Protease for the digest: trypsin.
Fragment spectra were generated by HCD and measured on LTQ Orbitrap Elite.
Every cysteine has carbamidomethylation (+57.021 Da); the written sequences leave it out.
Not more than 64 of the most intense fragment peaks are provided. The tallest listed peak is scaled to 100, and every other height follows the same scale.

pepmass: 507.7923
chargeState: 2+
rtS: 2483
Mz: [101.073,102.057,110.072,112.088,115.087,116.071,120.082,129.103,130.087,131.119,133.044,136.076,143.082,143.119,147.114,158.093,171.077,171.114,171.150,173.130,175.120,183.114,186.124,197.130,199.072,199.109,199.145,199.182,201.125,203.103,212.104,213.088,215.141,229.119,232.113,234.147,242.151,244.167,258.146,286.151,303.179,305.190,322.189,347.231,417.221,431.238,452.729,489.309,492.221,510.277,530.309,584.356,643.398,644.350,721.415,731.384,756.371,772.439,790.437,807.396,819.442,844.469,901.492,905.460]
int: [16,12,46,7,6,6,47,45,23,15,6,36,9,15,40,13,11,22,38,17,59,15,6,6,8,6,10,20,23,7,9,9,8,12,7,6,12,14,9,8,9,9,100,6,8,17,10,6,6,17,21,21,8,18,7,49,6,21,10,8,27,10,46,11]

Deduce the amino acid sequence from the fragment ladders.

The neutral mass of the precursor (m/z 507.7923, 2+) is 1013.570 Da.

y series, read from the C-terminus, beginning at water plus a proton (19.018):
y1 175.120: +156.102 = R
y2 303.179: +128.059 = Q
y3 431.238: +128.059 = Q
y4 530.309: +99.071 = V
y5 644.350: +114.041 = N
y6 731.384: +87.034 = S
y7 844.469: +113.085 = L/I
y8 901.492: +57.023 = G
How far from the last y ion to MH+? 113.09 = L/I

The peptide in the match is IGLSNVQQR, at 1013.562 Da by calculation. The mass differences alone cannot distinguish L from I.

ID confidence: 99%
Ions assigned:
112.088: imm. R-NH3
143.119: a2
158.093: y1-NH3
171.114: b2
175.120: y1
258.146: internal GLS
286.151: y2-NH3
303.179: y2
431.238: y3
530.309: y4
644.350: y5
731.384: y6
844.469: y7
901.492: y8